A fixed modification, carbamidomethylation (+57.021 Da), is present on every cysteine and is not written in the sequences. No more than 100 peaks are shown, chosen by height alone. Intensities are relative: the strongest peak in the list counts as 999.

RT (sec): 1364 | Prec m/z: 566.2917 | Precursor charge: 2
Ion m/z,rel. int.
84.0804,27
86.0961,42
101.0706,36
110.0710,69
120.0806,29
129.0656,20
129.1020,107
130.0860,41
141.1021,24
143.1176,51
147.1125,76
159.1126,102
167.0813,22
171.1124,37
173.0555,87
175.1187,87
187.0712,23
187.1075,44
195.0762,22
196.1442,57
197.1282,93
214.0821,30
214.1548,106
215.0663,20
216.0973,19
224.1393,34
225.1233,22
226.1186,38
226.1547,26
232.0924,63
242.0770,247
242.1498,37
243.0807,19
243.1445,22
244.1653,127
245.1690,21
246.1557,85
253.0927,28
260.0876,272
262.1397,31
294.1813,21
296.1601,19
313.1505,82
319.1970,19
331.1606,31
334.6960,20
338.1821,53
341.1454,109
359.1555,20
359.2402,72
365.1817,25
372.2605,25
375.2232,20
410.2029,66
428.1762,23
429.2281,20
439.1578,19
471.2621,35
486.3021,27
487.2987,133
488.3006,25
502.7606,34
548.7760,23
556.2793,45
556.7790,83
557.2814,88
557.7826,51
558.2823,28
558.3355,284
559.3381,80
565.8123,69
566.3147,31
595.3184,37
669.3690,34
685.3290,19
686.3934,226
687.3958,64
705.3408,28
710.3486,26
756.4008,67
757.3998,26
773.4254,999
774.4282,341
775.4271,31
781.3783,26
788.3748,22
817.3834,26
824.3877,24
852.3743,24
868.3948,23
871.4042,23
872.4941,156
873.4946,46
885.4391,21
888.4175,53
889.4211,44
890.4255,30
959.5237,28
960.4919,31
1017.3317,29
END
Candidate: QLADW(diox)NKPK
Chance of being right: 40%
Close rivals: n/a
Observed mass: 1130.569 Da
Annotation: 244.1653 [y2], 129.1020 [y1-H2O], 214.1548 [a2], 147.1125 [y1], 410.2029 [y6²⁺], 888.4175 [b7], 889.4211 [b7 M+1], 86.0961 [L/I immonium], 130.0860 [y1-NH3], 242.1498 [b2], 101.0706 [a1], 224.1393 [b2-H2O], 890.4255 [b7 M+2], 486.3021 [y4], 84.0804 [K-NH3 immonium], 226.1547 [y2-H2O], 372.2605 [y3], 225.1233 [b2-NH3], 245.1690 [y2 M+1], 296.1601 [b3-NH3]

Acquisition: The biological source of the sample is Prevotella intermedia ATCC 25611 = DSM 20706. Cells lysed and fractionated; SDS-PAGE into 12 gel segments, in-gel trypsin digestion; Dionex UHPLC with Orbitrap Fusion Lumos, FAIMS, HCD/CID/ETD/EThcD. Recorded for this sample: strain: ATCC 25611. The enzyme used for digestion was trypsin. Fragmentation by HCD; spectra measured on Orbitrap Fusion Lumos.